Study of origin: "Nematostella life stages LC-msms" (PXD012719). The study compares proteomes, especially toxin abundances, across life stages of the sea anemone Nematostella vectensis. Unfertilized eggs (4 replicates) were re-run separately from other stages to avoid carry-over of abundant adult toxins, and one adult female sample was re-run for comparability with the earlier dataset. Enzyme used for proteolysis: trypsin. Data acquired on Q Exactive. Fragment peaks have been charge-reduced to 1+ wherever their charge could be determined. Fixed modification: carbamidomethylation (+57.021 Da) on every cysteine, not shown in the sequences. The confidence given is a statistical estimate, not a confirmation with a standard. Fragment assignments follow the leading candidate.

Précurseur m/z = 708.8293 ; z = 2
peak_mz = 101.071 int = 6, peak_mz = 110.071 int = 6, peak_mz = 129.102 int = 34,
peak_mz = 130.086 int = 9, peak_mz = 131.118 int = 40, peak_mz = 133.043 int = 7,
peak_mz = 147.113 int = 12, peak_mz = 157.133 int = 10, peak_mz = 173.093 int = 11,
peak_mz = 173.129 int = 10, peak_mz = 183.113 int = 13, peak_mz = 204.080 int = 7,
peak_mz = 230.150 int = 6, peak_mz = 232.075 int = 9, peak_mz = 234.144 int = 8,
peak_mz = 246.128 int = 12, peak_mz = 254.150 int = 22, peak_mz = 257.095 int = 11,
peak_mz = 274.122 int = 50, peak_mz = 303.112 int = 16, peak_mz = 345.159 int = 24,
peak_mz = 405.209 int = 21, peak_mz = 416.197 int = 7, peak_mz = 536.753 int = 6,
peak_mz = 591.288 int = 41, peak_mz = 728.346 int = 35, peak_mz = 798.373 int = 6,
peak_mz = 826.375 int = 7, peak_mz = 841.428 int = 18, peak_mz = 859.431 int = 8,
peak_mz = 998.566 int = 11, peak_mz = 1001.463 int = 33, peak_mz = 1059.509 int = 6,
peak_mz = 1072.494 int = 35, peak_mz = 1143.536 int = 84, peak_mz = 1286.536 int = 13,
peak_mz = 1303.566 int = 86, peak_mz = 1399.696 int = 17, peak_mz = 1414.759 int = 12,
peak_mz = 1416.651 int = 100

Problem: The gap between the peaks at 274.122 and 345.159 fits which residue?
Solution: The residue matching the gap of 71.037 is alanine (A), residue mass 71.037.

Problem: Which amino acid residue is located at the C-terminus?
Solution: Lysine, K.

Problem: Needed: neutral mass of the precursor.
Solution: In daltons, 1415.644, from (m/z − 1.00728) × 2.

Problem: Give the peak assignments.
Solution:
y1: 147.113
y2: 234.144
y4: 405.209
y5: 591.288
y6: 728.346
y7: 841.428
y8: 1001.463
y9: 1072.494
y9 2+: 536.753
y10: 1143.536
y11: 1303.566
b2: 274.122
b3: 345.159
b4: 416.197
b7: 826.375
y1-H2O: 129.102
y1-NH3: 130.086
y11-NH3: 1286.536
a2: 246.128
a7: 798.373
precursor: 1416.651
internal CA-CO: 204.080
internal CA: 232.075
internal CAA: 303.112
Imm-H: 110.071
Imm-C(cam): 133.043

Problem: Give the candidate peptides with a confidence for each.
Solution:
  ICAACLHWGNSK	99%

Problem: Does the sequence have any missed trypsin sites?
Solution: Missed cleavages: none.

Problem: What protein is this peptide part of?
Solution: Uncharacterized protein (NEMVEDRAFT_v1g93924, A7RUG0), residues 349 to 360; number of other genes with the same peptide: 1.

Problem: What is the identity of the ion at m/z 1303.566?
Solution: m/z 1303.566: y11, the last 11 residues (CAACLHWGNSK), charge 1+.